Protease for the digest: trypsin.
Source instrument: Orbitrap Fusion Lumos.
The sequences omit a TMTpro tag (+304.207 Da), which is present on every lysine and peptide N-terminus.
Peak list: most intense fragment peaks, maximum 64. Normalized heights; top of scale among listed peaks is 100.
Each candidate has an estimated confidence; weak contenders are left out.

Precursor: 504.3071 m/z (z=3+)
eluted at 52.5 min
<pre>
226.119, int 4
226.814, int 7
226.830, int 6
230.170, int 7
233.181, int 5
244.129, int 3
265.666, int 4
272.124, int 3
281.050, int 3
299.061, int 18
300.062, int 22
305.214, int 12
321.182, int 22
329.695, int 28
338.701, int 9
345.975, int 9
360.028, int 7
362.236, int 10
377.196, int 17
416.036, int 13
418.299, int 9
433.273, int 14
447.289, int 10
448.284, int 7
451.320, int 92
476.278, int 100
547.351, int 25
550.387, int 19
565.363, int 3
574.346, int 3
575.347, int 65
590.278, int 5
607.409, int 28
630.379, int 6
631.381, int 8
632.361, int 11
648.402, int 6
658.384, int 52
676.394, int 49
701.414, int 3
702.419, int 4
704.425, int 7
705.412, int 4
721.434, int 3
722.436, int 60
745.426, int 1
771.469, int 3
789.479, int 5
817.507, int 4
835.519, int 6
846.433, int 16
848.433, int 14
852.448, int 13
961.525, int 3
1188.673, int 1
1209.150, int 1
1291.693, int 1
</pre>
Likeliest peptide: GNVTIN[Deamidated]GVK (confidence 99%)
PTMs: deamidation on N6; Chemical formula: C54[13C]14H117N13[15N]4O20; Mass error: -1.1 ppm; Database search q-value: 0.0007
Peak assignments: {"int N[Deamidated]GV": 272.124, "cleaved tag": 305.214, "b1": 362.236, "a2": 448.284, "y1": 451.320, "b2": 476.278, "a3": 547.351, "y2": 550.387, "b3": 575.347, "y3": 607.409, "a4": 648.402, "b4-H2O": 658.384, "b4": 676.394, "y4-H2O": 704.425, "y4-NH3": 705.412, "y4": 722.436, "b5-H2O": 771.469, "b5": 789.479, "y5": 835.519, "b7": 961.525}